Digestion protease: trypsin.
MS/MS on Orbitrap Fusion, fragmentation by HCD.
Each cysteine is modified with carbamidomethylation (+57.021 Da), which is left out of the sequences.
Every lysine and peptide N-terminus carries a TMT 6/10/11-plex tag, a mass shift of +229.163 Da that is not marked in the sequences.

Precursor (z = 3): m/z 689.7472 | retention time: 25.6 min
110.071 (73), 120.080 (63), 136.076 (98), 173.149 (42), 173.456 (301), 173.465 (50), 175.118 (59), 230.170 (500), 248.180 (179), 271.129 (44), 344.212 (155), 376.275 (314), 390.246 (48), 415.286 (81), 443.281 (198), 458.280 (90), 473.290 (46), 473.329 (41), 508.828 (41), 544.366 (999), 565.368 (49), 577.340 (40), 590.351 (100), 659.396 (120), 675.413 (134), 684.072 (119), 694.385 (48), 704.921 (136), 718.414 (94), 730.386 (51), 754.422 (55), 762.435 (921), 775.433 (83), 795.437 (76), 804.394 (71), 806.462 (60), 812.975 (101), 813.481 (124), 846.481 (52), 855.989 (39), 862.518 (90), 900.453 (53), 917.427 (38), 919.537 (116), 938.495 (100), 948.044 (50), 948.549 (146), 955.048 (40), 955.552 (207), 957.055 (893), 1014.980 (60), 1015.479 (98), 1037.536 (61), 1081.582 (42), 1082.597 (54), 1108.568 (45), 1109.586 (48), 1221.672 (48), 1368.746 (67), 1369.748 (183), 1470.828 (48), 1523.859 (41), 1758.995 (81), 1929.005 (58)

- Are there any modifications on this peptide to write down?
  Nope.

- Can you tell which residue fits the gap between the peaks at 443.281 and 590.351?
  The difference is 147.070, which corresponds to phenylalanine (F), residue mass 147.068.

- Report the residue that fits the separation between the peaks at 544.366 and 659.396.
  The distance between the peaks is 115.030, which fits the residue mass of aspartate (D), 115.027.

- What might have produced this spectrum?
  NVFQGYLKDPAK 99%

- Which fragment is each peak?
    120.080 imm. F
  136.076 imm. Y
  230.170 tag ion
  344.212 b1
  376.275 y1
  415.286 a2
  443.281 b2
  473.290 int(KD)
  508.828 y5++
  544.366 y3
  565.368 y6++
  590.351 b3
  659.396 y4
  675.413 y8++
  684.072 parent-NH3+++
  704.921 b8++
  718.414 b4
  762.435 b9++
  775.433 b5
  812.975 y10++
  813.481 y10++ iso1
  846.481 b11++
  862.518 y11++
  938.495 b6
  1523.859 b9

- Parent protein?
  Long-chain-fatty-acid--CoA ligase 1 (ACSL1, P33121), residues 514 to 525.

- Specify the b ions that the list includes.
  b1, b2, b3, b4, b5, b6, b8, b9 and b11.

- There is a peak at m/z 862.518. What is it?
  The m/z 862.518 peak is y11++, meaning the last 11 residues (VFQGYLKDPAK), charge 2+.